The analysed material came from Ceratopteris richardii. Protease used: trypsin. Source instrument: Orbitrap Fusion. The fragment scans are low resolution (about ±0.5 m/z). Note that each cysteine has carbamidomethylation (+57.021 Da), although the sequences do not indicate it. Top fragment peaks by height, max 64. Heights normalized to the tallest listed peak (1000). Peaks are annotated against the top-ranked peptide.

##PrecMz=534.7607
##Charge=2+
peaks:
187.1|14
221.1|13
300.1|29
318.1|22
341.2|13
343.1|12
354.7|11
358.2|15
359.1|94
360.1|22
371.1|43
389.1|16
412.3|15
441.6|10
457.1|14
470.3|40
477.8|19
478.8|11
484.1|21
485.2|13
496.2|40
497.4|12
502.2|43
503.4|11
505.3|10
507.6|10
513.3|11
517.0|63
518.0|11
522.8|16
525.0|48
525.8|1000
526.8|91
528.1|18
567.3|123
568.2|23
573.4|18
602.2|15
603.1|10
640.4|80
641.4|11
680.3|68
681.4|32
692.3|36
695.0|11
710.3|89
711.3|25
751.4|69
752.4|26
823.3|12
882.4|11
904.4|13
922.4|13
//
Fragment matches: 359.1 -> y3 +PDK, 496.2 -> y4 +H, 567.3 -> y5 +A, 680.3 -> y6 +I, 751.4 -> y7 +A, 470.3 -> y9++ +GM, 318.1 -> b3 +EGM, 502.2 -> b5 +AI, 710.3 -> b7 +AH, 300.1 -> b3-H2O, 371.1 -> b4-H2O, 484.1 -> b5-H2O, 692.3 -> b7-H2O, 525.8 -> precursor-H2O++, 360.1 -> y3 isotope, 497.4 -> y4 isotope, 503.4 -> b5 isotope, 568.2 -> y5 isotope, 681.4 -> y6 isotope, 711.3 -> b7 isotope, 752.4 -> y7 isotope
Sequences that fit: {"EGMAIAHPDK": "99%"}
Modified residues: none; Formula: C45H73N13O15S; Calculated monoisotopic mass: 1067.5070 Da; Mass error: -0.1 ppm; Share of listed intensity explained: 74%; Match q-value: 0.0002; Protein's organism: Ceratopteris richardii; Precursor neutral mass: 1067.507 Da